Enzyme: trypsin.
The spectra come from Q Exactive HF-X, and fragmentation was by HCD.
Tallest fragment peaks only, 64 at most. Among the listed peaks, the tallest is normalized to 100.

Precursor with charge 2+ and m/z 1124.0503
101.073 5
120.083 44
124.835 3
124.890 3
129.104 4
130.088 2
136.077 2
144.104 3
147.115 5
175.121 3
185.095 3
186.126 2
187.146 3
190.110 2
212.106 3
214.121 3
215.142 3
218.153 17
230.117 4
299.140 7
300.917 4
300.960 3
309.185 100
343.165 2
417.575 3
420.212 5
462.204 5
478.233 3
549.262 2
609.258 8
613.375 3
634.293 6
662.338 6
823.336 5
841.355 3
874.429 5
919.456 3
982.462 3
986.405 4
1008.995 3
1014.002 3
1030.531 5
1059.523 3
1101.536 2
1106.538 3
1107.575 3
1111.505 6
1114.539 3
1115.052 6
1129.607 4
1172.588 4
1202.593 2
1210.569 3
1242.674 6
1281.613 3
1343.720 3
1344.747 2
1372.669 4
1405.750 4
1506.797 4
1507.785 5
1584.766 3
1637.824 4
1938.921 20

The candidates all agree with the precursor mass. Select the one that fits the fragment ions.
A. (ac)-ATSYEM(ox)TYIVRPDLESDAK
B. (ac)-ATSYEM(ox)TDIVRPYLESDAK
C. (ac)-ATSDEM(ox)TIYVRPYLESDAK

(ac)-ATSYEM(ox)TYIVRPDLESDAK, candidate A.

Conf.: 0.90
Peak identities:
m/z 129.104: y1-18
m/z 130.088: y1-17
m/z 136.077: imm Y
m/z 147.115: y1
m/z 218.153: y2
m/z 420.212: y4
m/z 549.262: y5
m/z 662.338: y6
m/z 874.429: y8
m/z 1030.531: y9
m/z 1115.052: prec-18(2+)
m/z 1129.607: y10
m/z 1242.674: y11
m/z 1405.750: y12
m/z 1506.797: y13